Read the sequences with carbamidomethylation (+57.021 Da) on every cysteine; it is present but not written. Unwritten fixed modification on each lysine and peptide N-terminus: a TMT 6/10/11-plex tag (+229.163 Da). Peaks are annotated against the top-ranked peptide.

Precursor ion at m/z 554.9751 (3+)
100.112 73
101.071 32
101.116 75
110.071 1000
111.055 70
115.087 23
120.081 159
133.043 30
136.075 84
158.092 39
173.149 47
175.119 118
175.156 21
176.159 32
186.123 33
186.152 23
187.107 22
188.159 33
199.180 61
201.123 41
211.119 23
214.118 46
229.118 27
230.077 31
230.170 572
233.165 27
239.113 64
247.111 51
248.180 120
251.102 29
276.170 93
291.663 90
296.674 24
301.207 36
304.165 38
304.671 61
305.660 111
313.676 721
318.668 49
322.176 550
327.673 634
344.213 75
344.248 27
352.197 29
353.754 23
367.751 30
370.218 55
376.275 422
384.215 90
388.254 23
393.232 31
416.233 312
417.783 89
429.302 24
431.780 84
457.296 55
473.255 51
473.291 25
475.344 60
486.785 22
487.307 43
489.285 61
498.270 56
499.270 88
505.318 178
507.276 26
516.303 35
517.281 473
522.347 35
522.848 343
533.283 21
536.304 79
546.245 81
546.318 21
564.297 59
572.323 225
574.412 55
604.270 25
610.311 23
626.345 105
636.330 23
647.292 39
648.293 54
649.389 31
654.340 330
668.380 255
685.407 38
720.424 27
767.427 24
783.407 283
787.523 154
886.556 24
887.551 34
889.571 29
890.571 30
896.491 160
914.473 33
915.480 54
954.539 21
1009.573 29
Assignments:
mz,ion
110.071,Imm-H
136.075,Imm-Y
201.123,internal-ID-CO
211.119,internal-TH-CO
229.118,internal-ID
230.170,cleaved tag
239.113,internal-TH
301.207,b1+
318.668,b4-H2O++
327.673,b4++
352.197,internal-THL
376.275,y1+
384.215,b5++
416.233,b2+
487.307,y2-H2O+
489.285,a3+
498.270,b7++
499.270,b3-H2O+
505.318,y2+
517.281,b3+
626.345,a4+
636.330,b4-H2O+
654.340,b4+
668.380,y3+
767.427,b5+
783.407,y4+
896.491,y5+
1009.573,y6+
Proposed peptide: ADTHLIDYEK 0.99
Modified residues: only the fixed ones
Chemical formula: C69[13C]8H121N15[15N]2O23
Monoisotopic mass: 1661.9030 Da
Bond coverage: 9 of 9
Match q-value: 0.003
Protein: Ectonucleoside triphosphate diphosphohydrolase 5 (Entpd5, Q9WUZ9)
Location: 336-345
Protein's organism: Mus musculus
Precursor neutral mass: 1661.903 Da
Residues the ladder does not order: none

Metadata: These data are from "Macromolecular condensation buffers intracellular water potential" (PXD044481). In terms of species, the sample is from Mus musculus. The enzyme used for digestion was trypsin. Setup: Q Exactive, HCD.